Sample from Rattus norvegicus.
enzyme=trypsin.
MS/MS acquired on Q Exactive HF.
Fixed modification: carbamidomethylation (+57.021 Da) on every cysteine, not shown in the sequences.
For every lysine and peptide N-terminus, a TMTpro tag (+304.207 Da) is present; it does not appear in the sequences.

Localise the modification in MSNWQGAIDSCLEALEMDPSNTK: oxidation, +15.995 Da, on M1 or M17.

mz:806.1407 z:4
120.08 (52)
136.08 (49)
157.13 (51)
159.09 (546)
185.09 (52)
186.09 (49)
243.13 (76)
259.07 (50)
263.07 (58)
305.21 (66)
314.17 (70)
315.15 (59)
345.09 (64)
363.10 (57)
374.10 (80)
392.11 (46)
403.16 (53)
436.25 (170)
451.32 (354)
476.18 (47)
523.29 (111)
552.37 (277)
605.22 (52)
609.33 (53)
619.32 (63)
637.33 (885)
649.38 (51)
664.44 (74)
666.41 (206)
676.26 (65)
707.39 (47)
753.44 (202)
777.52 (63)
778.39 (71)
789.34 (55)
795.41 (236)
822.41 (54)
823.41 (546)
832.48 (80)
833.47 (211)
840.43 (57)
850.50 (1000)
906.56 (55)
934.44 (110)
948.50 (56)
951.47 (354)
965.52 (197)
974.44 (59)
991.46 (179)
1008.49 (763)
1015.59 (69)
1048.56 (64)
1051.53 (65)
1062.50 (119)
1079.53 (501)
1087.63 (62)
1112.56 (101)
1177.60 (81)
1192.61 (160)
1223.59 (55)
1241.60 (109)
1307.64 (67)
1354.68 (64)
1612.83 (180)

Localized to M17: MSNWQGAIDSCLEALEM[+15.9949]DPSNTK. Evidence: b3 at 637.33, b4 at 823.41 and b6 at 1008.49. Fits M17. Does not fit M1.

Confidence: almost certain
Peak annotations:
850.50	y5
637.33	b3
1008.49	b6
159.09	imm(W)
823.41	b4
1079.53	b7
451.32	y1
951.47	b5
552.37	y2
795.41	a4
833.47	y5-NH3
666.41	y3
753.44	y4
965.52	y6
991.46	b6-NH3
436.25	b1
1192.61	b8
1062.50	b7-NH3
523.29	b2
934.44	b5-NH3
1241.60	y8
1112.56	y7
1177.60	y8-CH4SO
832.48	y5-H2O
374.10	int EM[+15.9949]D-H2O
243.13	int LE
314.17	int LEA
1307.64	b9
305.21	tag ion
1051.53	a7
1048.56	y7-CH4SO
1354.68	y9
345.09	int DSC-H2O
619.32	b3-H2O
315.15	int WQ
263.07	int M[+15.9949]D
363.10	int DSC
948.50	y6-NH3
1223.59	y8-H2O
403.16	int CLE
609.33	a3
185.09	int PS
649.38	y3-NH3
186.09	int QG
476.18	int IDSC
392.11	int EM[+15.9949]D